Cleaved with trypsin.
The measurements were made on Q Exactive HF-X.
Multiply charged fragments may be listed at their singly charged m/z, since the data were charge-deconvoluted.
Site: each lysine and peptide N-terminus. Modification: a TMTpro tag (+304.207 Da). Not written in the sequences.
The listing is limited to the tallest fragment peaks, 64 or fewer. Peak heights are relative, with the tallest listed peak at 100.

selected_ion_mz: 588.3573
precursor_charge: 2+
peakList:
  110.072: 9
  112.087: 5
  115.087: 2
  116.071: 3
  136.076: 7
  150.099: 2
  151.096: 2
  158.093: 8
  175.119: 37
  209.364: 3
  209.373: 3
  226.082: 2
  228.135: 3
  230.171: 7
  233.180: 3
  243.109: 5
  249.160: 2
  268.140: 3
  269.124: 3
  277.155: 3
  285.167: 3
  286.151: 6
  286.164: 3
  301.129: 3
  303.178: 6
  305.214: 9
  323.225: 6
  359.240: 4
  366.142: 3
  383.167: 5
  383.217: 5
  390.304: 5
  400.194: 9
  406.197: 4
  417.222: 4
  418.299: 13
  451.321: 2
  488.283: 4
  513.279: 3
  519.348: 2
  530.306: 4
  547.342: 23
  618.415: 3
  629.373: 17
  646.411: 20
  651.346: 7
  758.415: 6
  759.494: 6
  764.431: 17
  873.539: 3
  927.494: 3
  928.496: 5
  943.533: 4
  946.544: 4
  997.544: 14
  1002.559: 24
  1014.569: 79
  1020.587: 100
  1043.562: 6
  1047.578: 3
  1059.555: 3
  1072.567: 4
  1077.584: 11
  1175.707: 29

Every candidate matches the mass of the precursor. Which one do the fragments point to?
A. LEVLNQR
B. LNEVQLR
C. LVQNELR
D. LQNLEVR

A; LEVLNQR.

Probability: 0.99
Fragment annotation: immonium R-NH3 = 112.087, y(1)-NH3 = 158.093, y(1) = 175.119, y(2)-H2O = 285.167, y(2)-NH3 = 286.151, y(2) = 303.178, tag ion = 305.214, a(1) = 390.304, y(3)-NH3 = 400.194, y(3) = 417.222, b(1) = 418.299, y(4)-NH3 = 513.279, a(2) = 519.348, y(4) = 530.306, b(2) = 547.342, a(3) = 618.415, y(5) = 629.373, b(3) = 646.411, y(6) = 758.415, b(4) = 759.494, b(5) = 873.539, precursor = 1175.707